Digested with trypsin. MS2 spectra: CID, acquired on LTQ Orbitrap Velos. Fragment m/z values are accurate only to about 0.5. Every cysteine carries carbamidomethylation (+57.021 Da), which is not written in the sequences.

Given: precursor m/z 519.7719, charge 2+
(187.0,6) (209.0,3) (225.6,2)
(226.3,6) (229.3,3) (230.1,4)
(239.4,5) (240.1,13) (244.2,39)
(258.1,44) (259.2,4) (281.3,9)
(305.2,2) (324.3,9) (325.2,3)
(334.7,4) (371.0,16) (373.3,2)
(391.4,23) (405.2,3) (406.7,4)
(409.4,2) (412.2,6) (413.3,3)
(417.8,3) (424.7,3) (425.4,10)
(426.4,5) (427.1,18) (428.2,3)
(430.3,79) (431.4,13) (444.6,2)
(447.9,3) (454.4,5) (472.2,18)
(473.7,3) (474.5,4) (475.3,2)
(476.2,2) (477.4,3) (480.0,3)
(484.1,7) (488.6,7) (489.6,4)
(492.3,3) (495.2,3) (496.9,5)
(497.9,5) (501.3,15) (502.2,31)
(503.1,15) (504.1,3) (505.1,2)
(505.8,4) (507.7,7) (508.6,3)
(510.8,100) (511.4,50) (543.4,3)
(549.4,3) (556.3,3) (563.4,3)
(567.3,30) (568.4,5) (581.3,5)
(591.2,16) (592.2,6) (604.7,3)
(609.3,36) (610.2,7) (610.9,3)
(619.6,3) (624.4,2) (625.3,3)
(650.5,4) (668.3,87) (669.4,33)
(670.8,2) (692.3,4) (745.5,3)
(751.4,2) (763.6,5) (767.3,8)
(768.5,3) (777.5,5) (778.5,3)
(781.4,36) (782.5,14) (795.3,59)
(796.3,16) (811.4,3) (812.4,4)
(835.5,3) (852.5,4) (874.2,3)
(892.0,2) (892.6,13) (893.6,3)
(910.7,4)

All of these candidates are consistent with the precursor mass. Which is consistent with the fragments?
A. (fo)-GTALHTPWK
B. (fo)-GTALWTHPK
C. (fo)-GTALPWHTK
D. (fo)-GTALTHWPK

Option: D; peptide: (fo)-GTALTHWPK. In terms of matched b and y ions, the counts are 15 for A, 13 for B, 11 for C and 18 for D.

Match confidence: highly likely
Peak annotations:
  510.8 prec-H2O++
  668.3 y5+
  430.3 y3+
  795.3 b7+
  258.1 b3+
  244.2 y2+
  781.4 y6+
  609.3 b6+
  669.4 y5+ iso1
  567.3 y4+
  391.4 y6++
  472.2 b5+
  796.3 b7+ iso1
  782.5 y6+ iso1
  240.1 b3-H2O+
  431.4 y3+ iso1
  610.2 b6+ iso1
  187.0 b2+
  412.2 y3-H2O+
  777.5 b7-H2O+
  568.4 y4+ iso1
  852.5 y7+
  230.1 a3+
  835.5 y7-NH3+